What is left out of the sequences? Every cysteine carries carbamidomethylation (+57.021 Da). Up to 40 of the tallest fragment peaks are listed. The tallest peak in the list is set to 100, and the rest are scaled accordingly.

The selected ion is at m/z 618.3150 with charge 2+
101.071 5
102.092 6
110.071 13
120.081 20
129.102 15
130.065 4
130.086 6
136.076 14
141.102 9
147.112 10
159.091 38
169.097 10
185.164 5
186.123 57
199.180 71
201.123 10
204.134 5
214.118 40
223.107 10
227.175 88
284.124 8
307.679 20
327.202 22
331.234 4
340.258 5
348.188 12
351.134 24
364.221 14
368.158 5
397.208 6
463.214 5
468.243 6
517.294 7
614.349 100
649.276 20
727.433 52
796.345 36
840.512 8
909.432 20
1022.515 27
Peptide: NVLLFGEDGSGK
How sure: 99%
Calculated mass: 1234.6194 Da | Mass error: -3.2 ppm | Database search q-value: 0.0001 | From protein: Dynein light intermediate chain (dync1li2, F1RB89) | Taxon: Danio rerio | Precursor neutral mass: 1234.615 Da
Explained peaks: 120.08 is Imm-F; 129.10 is y1-H2O; 130.09 is y1-NH3; 147.11 is y1; 186.12 is a2; 204.13 is y2; 214.12 is b2; 327.20 is b3; 348.19 is y4; 463.21 is y5; 649.28 is y7; 796.35 is y8; 909.43 is y9; 1022.52 is y10

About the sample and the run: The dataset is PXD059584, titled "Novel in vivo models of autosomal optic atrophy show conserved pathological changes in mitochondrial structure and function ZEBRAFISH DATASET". Sample source (organism): Danio rerio. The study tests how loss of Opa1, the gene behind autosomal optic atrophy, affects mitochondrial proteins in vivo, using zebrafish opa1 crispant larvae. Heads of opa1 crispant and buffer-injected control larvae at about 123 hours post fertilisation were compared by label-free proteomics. Sample details: material: larval heads. The proteins had been digested by trypsin. For these measurements the instrument was Q Exactive. Processing: isotope clusters collapsed and converted to charge 1; other peaks left as measured.